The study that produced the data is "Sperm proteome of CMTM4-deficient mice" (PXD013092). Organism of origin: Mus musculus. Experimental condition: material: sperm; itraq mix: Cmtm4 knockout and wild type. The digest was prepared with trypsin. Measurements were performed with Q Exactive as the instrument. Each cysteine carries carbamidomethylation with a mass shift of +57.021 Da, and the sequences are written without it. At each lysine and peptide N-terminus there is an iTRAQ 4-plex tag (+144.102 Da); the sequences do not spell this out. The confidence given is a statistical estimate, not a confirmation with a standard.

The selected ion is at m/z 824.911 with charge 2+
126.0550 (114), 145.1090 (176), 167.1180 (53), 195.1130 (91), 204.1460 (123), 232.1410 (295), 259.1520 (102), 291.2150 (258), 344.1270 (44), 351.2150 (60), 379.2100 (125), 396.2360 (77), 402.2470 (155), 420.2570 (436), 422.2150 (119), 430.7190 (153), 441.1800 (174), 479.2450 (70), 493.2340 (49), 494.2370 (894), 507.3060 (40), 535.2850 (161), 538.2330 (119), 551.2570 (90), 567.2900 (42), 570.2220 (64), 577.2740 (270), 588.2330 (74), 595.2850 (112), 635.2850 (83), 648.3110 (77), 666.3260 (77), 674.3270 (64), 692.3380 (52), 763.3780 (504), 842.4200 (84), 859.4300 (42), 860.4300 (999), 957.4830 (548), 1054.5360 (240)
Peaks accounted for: y_6 860.4300, b_3 494.2370, y_7 957.4830, y_5 763.3780, y_2 420.2570, b_1 232.1410, b_4-H2O 577.2740, y_1 291.2150, y_8 1054.5360, intact tag 145.1090, int(PPMD) 441.1800, y_3 535.2850, y_2-H2O 402.2470, y_6^2 430.7190, b_2 379.2100, a_1 204.1460, int(PPPMD) 538.2330, b_4 595.2850, int(PP) 195.1130, y_6-H2O 842.4200, int(PPPPMD) 635.2850, y_4 666.3260, y_4-H2O 648.3110, y_7^2 479.2450, int(PPMDE) 570.2220, b_5-H2O 674.3270, a_2 351.2150, int(PP-CO) 167.1180, b_5 692.3380, int(PMD) 344.1270, a_4 567.2900
Putative peptide: SFDTPPPPMDEK
Confidence: very high
Competing matches: none found
Backbone bonds with an ion: 11 of 11
Protein match: Phosphoglycerate mutase 2 (Pgam2, O70250)
Species: Mus musculus